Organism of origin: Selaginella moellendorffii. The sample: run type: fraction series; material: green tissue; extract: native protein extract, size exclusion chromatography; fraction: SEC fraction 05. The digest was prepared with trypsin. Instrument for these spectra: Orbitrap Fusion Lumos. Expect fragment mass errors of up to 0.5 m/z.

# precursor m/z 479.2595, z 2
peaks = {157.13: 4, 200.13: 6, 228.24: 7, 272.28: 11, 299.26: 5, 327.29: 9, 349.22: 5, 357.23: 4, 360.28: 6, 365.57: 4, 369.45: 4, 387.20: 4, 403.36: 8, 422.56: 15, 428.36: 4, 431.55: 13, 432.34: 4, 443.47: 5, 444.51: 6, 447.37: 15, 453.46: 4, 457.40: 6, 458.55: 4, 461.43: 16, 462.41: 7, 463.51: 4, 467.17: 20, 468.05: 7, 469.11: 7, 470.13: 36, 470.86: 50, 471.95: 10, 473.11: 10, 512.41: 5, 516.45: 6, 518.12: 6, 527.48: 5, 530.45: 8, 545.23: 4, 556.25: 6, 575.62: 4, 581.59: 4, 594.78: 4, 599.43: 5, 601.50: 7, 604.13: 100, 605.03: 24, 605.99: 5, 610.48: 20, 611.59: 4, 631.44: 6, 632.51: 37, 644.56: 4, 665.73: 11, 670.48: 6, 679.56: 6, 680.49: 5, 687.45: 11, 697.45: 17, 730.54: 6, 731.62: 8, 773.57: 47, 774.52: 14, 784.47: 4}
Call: AIGDAVNAAR
ID confidence: very strong, 98%
Elemental formula: C39H68N14O14 | Calculated mass: 956.5039 Da | Precursor mass error: +0.5 ppm | Matched intensity: 20% | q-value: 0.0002 | Residues the ladder does not order: A1-I2, G3-D4, N7-R10
Assigned peaks: 773.57 = y8, 470.13 = prec-H2O²⁺, 774.52 = y8+i, 431.55 = y4, 530.45 = y5, 228.24 = y2-H2O, 601.50 = y6, 527.48 = b6, 428.36 = b5, 357.23 = b4